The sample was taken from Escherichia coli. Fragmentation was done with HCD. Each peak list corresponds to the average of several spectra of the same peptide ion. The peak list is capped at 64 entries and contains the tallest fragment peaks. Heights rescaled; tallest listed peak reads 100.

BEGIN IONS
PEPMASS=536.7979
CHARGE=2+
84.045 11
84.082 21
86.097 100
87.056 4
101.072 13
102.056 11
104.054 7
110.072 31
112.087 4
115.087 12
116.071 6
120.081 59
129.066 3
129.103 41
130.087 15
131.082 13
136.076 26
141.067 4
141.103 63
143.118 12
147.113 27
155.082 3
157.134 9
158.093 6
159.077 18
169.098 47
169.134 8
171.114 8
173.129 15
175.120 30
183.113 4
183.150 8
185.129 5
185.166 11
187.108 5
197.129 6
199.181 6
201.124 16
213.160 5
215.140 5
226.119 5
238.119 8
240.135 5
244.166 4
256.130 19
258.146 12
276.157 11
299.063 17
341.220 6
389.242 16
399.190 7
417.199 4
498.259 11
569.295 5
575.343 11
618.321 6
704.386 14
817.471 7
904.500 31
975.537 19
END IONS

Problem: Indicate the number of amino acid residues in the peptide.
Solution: Peptide length = 10 residues.

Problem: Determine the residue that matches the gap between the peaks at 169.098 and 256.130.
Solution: Delta = 87.032; match: serine (S) (residue mass 87.032).

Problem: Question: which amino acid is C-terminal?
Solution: Lysine (K).

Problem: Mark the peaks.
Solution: immonium L/I at 86.097; a2+ at 141.103; b2+ at 169.098; y1-H2O+ at 129.103; y8+ at 904.500; y1+ at 147.113; immonium K-NH3 at 84.082; b3+ at 256.130; y9+ at 975.537; int. AS at 159.077; int. SI at 201.124; y3+ at 389.242; y1-NH3+ at 130.087; int. SI-CO at 173.129; y6+ at 704.386; int. AS-CO at 131.082; y2-H2O+ at 258.146; immonium E at 102.056; int. VL-CO at 185.166; y2+ at 276.157; b5+ at 498.259; y5+ at 575.343; immonium E-H2O at 84.045; b3-H2O+ at 238.119; y7+ at 817.471; int. SV at 187.108; int. VL at 213.160; int. SIES at 417.199; int. SI-H2O at 183.113; int. AS-H2O at 141.067

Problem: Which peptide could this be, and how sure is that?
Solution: PASIESVLEK
Est. probability: 0.99
Lower-ranked matches: -